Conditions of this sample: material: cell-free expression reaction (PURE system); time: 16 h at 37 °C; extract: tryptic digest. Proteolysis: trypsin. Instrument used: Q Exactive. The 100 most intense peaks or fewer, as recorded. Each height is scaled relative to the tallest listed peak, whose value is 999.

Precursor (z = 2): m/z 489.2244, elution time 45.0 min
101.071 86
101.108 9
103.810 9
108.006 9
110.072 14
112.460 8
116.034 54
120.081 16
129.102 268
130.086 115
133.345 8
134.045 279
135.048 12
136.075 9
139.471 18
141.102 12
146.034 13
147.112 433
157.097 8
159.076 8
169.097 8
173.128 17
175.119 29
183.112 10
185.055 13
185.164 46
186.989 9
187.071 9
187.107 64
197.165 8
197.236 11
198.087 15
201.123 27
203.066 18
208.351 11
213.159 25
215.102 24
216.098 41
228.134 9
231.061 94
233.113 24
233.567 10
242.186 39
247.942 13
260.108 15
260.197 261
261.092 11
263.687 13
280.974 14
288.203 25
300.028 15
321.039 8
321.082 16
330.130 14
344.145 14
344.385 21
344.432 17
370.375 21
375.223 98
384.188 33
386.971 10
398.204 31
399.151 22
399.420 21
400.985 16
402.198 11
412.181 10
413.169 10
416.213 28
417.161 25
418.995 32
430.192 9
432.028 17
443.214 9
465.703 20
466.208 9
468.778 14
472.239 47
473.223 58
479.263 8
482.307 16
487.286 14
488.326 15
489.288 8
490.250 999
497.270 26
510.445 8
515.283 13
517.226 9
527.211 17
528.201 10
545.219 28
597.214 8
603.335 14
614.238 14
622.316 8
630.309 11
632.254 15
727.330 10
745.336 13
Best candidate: ISQSVDDVD (firm)
Mods: none | Formula: C39H64N10O19 | Precursor error: -0.7 ppm | Matched intensity: 16% | Bond coverage: 6 of 8 | Source protein: CDP-diacylglycerol--serine O-phosphatidyltransferase PssA (pssA, P23830) | Location: 20-28 | Measured neutral mass: 976.434 Da | Cleavage: one end was not made by the enzyme | Stretches of unproven order: I1-S2, Q3-S4
Annotated peaks: 134.05 [y1]; 101.07 [imm Q]; 116.03 [y1-H2O]; 398.20 [b4-H2O]; 416.21 [b4]; 201.12 [b2]; 497.27 [b5-H2O]; 233.11 [y2]; 215.10 [y2-H2O]; 173.13 [a2]; 330.13 [y3-H2O]; 487.29 [a5]; 745.34 [b7]; 515.28 [b5]; 135.05 [y1+i]; 630.31 [b6]; 727.33 [b7-H2O]; 183.11 [b2-H2O]